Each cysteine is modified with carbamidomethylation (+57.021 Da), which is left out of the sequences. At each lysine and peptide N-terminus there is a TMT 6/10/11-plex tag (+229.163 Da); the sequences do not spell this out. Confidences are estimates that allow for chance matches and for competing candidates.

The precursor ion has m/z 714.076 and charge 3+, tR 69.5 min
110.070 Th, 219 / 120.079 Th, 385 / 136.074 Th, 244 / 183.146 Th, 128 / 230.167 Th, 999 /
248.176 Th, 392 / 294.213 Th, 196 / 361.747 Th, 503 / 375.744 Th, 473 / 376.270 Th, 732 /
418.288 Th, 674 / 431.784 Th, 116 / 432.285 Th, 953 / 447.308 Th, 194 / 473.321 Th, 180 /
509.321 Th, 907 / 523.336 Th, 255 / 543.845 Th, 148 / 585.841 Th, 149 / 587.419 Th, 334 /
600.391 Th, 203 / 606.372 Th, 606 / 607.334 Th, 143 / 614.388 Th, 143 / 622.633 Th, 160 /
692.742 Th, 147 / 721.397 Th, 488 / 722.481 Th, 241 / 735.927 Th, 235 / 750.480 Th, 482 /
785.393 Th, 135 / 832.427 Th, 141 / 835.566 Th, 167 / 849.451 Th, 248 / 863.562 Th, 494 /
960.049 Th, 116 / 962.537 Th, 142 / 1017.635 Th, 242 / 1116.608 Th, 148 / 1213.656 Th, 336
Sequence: KYLPGPLQDM[Oxidation]FK (firm, 99%)
Modified residues: oxidation on M10 | Formula: C92[13C]12H165N18[15N]3O24S | Calculated mass: 2139.2371 Da | Share of listed intensity explained: 74% | Cleavages seen: 9 of 11 | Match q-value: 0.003 | Observed mass: 2139.206 Da | Termini: one end was not made by the enzyme
Ions assigned:
intact tag: 230.17
b3^2: 432.29
b5^2: 509.32
y1: 376.27
y3-64: 606.37
b3: 863.56
y4-64: 721.40
b2: 750.48
b2^2: 375.74
imm(F): 120.08
y9-64: 1213.66
b1: 587.42
y2: 523.34
y5-64: 849.45
imm(Y): 136.07
b5: 1017.64
a2: 722.48
b9^2: 735.93
b1^2: 294.21
a3: 835.57
y8-64: 1116.61
precursor-64^3: 692.74
b7^2: 614.39
y6-64: 962.54
y4: 785.39

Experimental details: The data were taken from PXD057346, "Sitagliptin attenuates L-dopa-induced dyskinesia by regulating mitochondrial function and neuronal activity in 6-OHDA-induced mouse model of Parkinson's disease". The biological source of the sample is Mus musculus. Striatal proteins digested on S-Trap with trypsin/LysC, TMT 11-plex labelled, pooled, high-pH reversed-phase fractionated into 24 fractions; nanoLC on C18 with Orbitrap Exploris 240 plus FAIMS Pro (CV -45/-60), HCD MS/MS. The sample: run type: fraction series; material: striatum; mixed conditions: vehicle + L-dopa and sitagliptin + L-dopa; fraction: fraction 01. Digested with trypsin. Spectra from Orbitrap Exploris 240, fragmentation method HCD.